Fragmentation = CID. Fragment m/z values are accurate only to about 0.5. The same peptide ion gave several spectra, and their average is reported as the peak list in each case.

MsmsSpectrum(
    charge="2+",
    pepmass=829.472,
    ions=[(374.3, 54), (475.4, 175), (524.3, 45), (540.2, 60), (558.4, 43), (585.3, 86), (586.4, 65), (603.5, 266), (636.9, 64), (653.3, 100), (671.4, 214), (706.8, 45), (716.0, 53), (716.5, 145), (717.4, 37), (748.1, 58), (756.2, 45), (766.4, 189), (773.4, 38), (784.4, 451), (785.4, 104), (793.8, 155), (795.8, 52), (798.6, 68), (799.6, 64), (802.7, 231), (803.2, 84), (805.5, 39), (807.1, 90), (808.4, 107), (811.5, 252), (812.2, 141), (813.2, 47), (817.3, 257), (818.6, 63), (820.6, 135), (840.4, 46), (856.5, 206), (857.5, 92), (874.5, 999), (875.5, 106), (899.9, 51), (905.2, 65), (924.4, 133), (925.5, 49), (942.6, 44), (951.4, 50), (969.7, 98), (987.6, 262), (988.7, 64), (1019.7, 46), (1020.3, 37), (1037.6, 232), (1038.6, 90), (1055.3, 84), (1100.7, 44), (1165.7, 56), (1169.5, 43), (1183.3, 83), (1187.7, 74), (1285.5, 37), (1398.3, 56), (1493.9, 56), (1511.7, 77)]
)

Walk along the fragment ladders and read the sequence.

For precursor m/z 829.472 and charge 2+: neutral mass 1656.929 Da.

The y series is read from the C-terminus and starts from water plus a proton (19.018):
y ion 374.3: +355.3 = an unresolved gap
y ion 475.4: +101.1 = T
y ion 603.5: +128.1 = K/Q
y ion 716.5: +113.0 = L/I
y ion 817.3: +100.8 = T
y ion 874.5: +57.2 = G
y ion 987.6: +113.1 = L/I
y ion 1100.7: +113.1 = L/I
y ion 1187.7: +87.0 = S
The gap from the last y ion to the whole peptide (MH+) is 470.2, which corresponds to an unresolved gap

With a proton (1.007) as the starting point, the b ladder from the N-terminus reads:
b ion 558.4: +557.4 = an unresolved gap
b ion 671.4: +113.0 = L/I
b ion 784.4: +113.0 = L/I
b ion 942.6: +158.2 = a gap that could be A + S, or G + T
b ion 1511.7: +569.1 = an unresolved gap
From the last b ion up to MH+ less water: 128.2 = K/Q

Joining the ladders at b 1511.7 and y 374.3: 227.1 = a gap that could be A + R, or K/Q + V, or L/I + N

Partial sequence: (470.2 Da)SLLGTL(K/Q)T(227.1 Da)(K/Q). L is written for L/I.

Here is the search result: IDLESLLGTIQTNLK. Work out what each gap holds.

470.2 = IDLE (calculated 470.238)
227.1 = NL (calculated 227.127)
Total: 1656.930 Da calculated, 1656.929 Da from the precursor.

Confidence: secure, 99%
What each peak is: y3 = 374.3; y4 = 475.4; y5 = 603.5; y6 = 716.5; y7 = 817.3; y8 = 874.5; y9 = 987.6; y10 = 1100.7; y11 = 1187.7; b5 = 558.4; b6 = 671.4; b7 = 784.4; b9 = 942.6; b14 = 1511.7; y8-H2O = 856.5; y9-H2O = 969.7; b5-H2O = 540.2; b6-H2O = 653.3; b7-H2O = 766.4; b9-H2O = 924.4; b10-H2O = 1037.6; b11-H2O = 1165.7; b14-H2O = 1493.9; y5-H2O or y11-H2O(2+) = 585.3; precursor-H2O(2+) = 820.6; y6 M+1 = 717.4; b7 M+1 = 785.4; y8-H2O M+1 = 857.5; y8 M+1 = 875.5; b9-H2O M+1 = 925.5; y9 M+1 = 988.7; b10-H2O M+1 = 1038.6